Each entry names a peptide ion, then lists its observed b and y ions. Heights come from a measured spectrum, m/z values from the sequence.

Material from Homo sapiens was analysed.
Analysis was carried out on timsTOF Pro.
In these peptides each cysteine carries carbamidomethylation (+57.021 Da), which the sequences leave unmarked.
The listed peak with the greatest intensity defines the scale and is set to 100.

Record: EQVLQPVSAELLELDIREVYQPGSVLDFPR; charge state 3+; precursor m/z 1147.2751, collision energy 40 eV
258.108 61 b2
357.177 44 b3
494.267 87 y9^2+
598.320 82 b5
1002.531 68 y17^2+
1081.552 22 b10
1323.692 100 y23^2+
1421.753 45 y25^2+
1436.763 44 b13
1485.782 41 y26^2+

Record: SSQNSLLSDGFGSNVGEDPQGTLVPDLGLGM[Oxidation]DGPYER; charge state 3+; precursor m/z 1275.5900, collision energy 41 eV
304.162 53 y2
504.205 17 b5
617.289 16 b6
621.299 9 y5
718.330 100 y13^2+
730.373 14 b7
736.326 18 y6
767.864 4 y14^2+
817.405 44 b8
824.406 17 y15^2+
874.930 34 y16^2+
903.441 39 y17^2+
940.383 4 y8
1015.996 60 y19^2+
1053.467 27 y9
1110.488 10 y10
1136.522 13 b11
1166.542 24 y22^2+
1193.543 8 b12
1216.076 38 y23^2+
1223.573 15 y11
1394.618 26 b14
1435.652 28 y13
1447.169 39 y28^2+
1493.687 24 b15
1534.721 22 y14

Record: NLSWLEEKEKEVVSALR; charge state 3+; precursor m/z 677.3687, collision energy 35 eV
228.134 42 b2
288.203 87 y2
315.166 76 b3
545.341 64 y5
579.846 90 y10^2+
644.367 94 y11^2+
644.409 24 y6
708.888 77 y12^2+
743.383 54 b12^2+
765.430 70 y13^2+
773.452 52 y7
858.470 59 y14^2+
872.415 25 b7
901.547 43 y8
901.986 100 y15^2+
1030.589 61 y9
1287.727 38 y11

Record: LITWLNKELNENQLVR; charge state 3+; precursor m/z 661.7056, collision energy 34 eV
387.271 61 y3
515.330 80 y4
621.844 80 y10^2+
627.386 51 b5
629.373 53 y5
678.865 31 y11^2+
735.407 47 y12^2+
758.416 74 y6
869.524 63 b7
872.458 86 y7
878.971 58 y14^2+
935.513 36 y15^2+
985.543 70 y8
1114.585 100 y9
1469.807 56 y12

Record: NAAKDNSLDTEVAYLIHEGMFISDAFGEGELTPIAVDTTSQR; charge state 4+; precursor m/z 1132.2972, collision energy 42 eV
544.291 99 y10^2+
580.265 88 b11^2+
592.305 100 y5
594.815 80 y11^2+
651.357 76 y12^2+
707.332 45 y6
806.400 94 y7
837.421 93 y16^2+
946.473 39 y18^2+
990.521 64 y9
1087.574 59 y10
1160.549 61 b21^2+
1188.622 34 y11
1217.091 99 b22^2+
1301.706 44 y12
1430.749 48 y13
1487.770 79 y14

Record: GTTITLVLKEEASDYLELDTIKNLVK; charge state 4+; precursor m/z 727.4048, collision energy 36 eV
373.208 100 b4
473.308 98 y4
601.403 52 y5
861.470 45 y15^2+
930.562 40 y8
990.512 45 y17^2+
1043.646 43 y9
1054.560 89 y18^2+
1172.688 41 y10

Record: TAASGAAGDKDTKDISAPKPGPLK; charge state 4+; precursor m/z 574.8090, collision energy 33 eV
357.250 88 y3
414.271 52 y4
511.324 93 y5
639.419 79 y6
645.302 52 b14^2+
676.401 26 y13^2+
736.472 97 y7
807.509 57 y8
883.986 19 y17^2+
894.541 9 y9
919.505 95 y18^2+
945.427 100 b11
1007.625 53 y10
1122.652 32 y11

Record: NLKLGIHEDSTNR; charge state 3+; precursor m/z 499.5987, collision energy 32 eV
361.159 4 y6^2+
429.689 27 y7^2+
477.242 54 y4
514.741 59 y9^2+
526.335 23 b5
571.283 30 y10^2+
592.269 54 y5
635.331 88 y11^2+
639.419 14 b6
721.311 100 y6
858.370 60 y7
971.454 20 y8
1028.476 17 y9
1141.560 22 y10

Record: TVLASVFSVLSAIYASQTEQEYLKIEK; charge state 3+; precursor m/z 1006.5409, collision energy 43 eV
314.207 85 b3
385.245 67 b4
472.277 50 b5
590.316 10 y9^2+
865.436 72 y14^2+
904.514 10 b9
1001.012 100 y17^2+
1150.605 78 y20^2+
1495.764 22 y12